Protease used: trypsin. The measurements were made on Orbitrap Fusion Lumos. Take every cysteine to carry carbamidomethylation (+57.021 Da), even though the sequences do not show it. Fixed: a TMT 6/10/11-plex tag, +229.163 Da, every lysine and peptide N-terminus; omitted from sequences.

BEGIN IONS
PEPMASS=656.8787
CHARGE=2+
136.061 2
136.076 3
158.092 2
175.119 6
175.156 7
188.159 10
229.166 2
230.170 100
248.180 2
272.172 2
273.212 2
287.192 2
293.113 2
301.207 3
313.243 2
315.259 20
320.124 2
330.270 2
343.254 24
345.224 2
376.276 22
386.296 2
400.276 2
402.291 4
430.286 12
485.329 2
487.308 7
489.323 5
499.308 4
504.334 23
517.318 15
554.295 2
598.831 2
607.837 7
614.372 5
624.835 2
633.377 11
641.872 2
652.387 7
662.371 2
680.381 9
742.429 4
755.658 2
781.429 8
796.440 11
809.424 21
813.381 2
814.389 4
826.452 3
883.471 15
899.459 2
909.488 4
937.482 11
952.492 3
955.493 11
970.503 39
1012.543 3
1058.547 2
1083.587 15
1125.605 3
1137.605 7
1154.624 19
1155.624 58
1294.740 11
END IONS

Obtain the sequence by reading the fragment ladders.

Neutral precursor mass: 1311.743 Da, from m/z 656.8787 at charge 2+.

y series, read from the C-terminus, beginning at water plus a proton (19.018):
y1 376.276: +357.258 = K(+229.16)
y2 504.334: +128.058 = Q
y3 633.377: +129.043 = E
y4 796.440: +163.063 = Y
y5 883.471: +87.031 = S
y6 970.503: +87.032 = S
How far from the last y ion to MH+? 342.25 = L/I with the terminal +229.16

For the b series, read from the N-terminus and start from a proton (1.007):
b1 343.254: +342.247 = L/I with the terminal +229.16
b2 430.286: +87.032 = S
b3 517.318: +87.032 = S
b4 680.381: +163.063 = Y
b5 809.424: +129.043 = E
b6 937.482: +128.058 = Q
Beyond the last b ion, up to the whole peptide (MH+, less water): 357.26 = K(+229.16)

Spectrum assigned to LSSYEQK (calc. 1311.744 Da). Note that the steps do not separate L from I.

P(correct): 99%
Interpreted peaks:
376.276	y1
504.334	y2
633.377	y3
796.440	y4
883.471	y5
970.503	y6
343.254	b1
430.286	b2
517.318	b3
680.381	b4
809.424	b5
937.482	b6
487.308	y2-NH3
952.492	y6-H2O
499.308	b3-H2O
662.371	b4-H2O
315.259	a1
402.291	a2
489.323	a3
652.387	a4
781.429	a5
909.488	a6
293.113	internal YE
136.076	imm Y
230.170	intact tag